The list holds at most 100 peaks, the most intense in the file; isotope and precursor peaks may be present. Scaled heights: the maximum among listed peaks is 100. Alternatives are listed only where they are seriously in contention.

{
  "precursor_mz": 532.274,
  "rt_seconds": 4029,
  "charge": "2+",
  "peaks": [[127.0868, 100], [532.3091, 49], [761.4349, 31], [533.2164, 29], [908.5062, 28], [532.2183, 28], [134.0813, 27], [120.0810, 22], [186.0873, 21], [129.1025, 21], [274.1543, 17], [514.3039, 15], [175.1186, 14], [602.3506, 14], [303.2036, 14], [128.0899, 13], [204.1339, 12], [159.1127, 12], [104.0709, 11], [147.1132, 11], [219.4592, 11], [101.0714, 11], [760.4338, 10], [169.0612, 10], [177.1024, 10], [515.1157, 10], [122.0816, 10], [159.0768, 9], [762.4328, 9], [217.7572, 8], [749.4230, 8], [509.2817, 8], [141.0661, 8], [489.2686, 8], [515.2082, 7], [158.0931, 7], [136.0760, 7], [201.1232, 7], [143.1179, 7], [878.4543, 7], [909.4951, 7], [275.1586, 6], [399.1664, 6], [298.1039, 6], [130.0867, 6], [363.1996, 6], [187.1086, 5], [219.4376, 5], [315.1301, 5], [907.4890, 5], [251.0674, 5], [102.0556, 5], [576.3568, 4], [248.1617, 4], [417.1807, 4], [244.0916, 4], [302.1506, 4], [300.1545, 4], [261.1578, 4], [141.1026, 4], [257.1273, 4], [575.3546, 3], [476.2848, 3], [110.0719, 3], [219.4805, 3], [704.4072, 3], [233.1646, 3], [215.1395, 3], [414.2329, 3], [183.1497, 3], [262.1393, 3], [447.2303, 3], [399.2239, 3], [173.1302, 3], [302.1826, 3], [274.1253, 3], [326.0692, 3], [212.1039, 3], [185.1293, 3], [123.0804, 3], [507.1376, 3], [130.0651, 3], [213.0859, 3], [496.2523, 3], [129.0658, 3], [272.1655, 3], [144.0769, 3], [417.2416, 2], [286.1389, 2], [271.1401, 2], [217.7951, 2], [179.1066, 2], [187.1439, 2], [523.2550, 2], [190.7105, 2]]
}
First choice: ANEFLE[+57.0215]VGK
ID confidence: 90%
Mods: carbamidomethylation on E6; Elemental formula: C47H74N12O16; Monoisotopic mass: 1062.5346 Da; Intensity explained: 21%; Cleavages seen: 7 of 8; Protein's organism: Homo sapiens
Ions assigned:
immonium E	102.0556
immonium F	120.0810
y1-H2O	129.1025
y1-NH3	130.0867
y1	147.1132
a2	158.0931
b2-NH3	169.0612
b2	186.0873
y2-NH3	187.1086
y2	204.1339
b3-NH3	298.1039
y3	303.2036
b3	315.1301
internal LE[+57.0215]V	399.2239
y4	489.2686
y5	602.3506
y6	749.4230
y7	878.4543

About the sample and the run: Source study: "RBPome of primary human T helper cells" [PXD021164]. Organism of origin: Homo sapiens. The sample: material: CD4+ T helper cells (TH0 culture); treatment: UV crosslinking; extract: oligo-dT RNA interactome capture eluate, RNase treated. The proteins had been digested by trypsin. Fragmentation: HCD; instrument: Q Exactive HF.